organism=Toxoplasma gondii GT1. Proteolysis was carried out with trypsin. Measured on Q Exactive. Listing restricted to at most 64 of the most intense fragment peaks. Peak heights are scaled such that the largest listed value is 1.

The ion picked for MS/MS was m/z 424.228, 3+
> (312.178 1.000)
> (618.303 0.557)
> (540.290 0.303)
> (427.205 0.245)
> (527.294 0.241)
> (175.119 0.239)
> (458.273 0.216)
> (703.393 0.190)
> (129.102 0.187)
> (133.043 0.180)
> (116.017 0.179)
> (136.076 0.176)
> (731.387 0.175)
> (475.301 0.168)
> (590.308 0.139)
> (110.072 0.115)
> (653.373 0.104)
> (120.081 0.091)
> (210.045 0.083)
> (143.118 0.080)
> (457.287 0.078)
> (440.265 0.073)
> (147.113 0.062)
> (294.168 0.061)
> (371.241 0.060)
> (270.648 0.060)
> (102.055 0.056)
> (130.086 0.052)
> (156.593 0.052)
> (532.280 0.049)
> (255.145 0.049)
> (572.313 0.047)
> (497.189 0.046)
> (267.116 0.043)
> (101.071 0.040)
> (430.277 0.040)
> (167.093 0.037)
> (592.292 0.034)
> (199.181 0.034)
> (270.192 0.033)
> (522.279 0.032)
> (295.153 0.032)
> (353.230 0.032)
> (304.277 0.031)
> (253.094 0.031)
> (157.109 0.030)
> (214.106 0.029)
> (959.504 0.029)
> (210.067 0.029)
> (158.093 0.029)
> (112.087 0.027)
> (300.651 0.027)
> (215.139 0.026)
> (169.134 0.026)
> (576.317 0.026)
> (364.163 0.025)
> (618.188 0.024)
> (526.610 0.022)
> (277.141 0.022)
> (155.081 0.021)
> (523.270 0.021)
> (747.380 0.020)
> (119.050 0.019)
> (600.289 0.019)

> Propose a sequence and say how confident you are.
- RITSC(cam)LLDHR 99%

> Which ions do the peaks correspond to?
- 110.072: H immonium
- 112.087: R-NH3 immonium
- 133.043: C(cam) immonium
- 156.593: y2^2
- 157.109: y1-H2O
- 158.093: y1-NH3
- 175.119: y1
- 214.106: y3^2
- 215.139: IT internal
- 253.094: DH internal
- 270.192: b2
- 270.648: y4^2
- 294.168: y2-H2O
- 295.153: y2-NH3
- 300.651: b5-H2O^2
- 312.178: y2
- 353.230: b3-H2O
- 371.241: b3
- 427.205: y3
- 430.277: a4
- 440.265: b4-H2O
- 458.273: b4
- 522.279: y4-H2O
- 540.290: y4
- 590.308: a5
- 600.289: b5-H2O
- 618.303: b5
- 653.373: y5
- 703.393: a6
- 731.387: b6
- 959.504: b8

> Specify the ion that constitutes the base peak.
m/z 312.178 is assigned as y2, that is, the last 2 residues (HR), charge 1+.

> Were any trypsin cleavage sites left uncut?
Missed sites: 1, after R1.

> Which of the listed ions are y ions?
y1, y2, y3, y4 and y5.

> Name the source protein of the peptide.
Proteasome subunit alpha type (TGGT1_249590, A0A125YVM8), residues 53 to 62.